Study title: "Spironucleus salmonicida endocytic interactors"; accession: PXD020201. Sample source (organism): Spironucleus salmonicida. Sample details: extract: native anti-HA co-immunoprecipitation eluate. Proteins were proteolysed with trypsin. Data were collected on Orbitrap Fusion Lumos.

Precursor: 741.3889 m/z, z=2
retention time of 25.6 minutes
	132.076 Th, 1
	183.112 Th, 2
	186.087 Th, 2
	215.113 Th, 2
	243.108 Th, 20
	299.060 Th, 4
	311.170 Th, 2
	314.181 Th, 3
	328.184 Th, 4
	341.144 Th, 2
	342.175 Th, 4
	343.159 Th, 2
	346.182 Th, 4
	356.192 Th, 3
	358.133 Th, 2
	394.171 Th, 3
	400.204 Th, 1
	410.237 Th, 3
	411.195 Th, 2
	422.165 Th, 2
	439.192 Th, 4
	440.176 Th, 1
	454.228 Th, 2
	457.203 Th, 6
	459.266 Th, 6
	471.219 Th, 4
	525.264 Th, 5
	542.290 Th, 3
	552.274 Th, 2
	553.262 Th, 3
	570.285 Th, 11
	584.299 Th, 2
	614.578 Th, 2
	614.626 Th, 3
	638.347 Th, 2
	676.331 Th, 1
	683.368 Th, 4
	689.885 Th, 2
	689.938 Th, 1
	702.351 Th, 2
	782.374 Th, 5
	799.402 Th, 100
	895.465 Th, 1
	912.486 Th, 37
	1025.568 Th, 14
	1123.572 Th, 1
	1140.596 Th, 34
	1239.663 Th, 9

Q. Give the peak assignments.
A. 346.182 = y(3); 459.266 = y(4); 702.351 = y(6); 799.402 = y(7); 400.204 = y(7)++; 912.486 = y(8); 1025.568 = y(9); 1140.596 = y(10); 1239.663 = y(11); 243.108 = b(3); 342.175 = b(4); 457.203 = b(5); 570.285 = b(6); 683.368 = b(7); 782.374 = y(7)-NH3; 895.465 = y(8)-NH3; 1123.572 = y(10)-NH3; 439.192 = b(5)-H2O; 440.176 = b(5)-NH3; 552.274 = b(6)-H2O; 553.262 = b(6)-NH3; 215.113 = a(3); 314.181 = a(4); 542.290 = a(6); 186.087 = int. GQ; 328.184 = int. VDI; 341.144 = int. PNE; 343.159 = int. QVD; 454.228 = int. IPNE

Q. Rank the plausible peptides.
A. GGQVDIIPNEIGNR
Match probability: 99%

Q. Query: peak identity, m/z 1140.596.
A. m/z: 1140.596 | Ion: y(10) | Description: the last 10 residues (DIIPNEIGNR), charge 1+

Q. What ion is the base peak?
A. m/z 799.402 is assigned as y(7), that is, the last 7 residues (PNEIGNR), charge 1+.

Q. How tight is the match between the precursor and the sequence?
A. Theory gives m/z 741.3890; the error is then -0.1 ppm.

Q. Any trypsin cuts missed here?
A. No.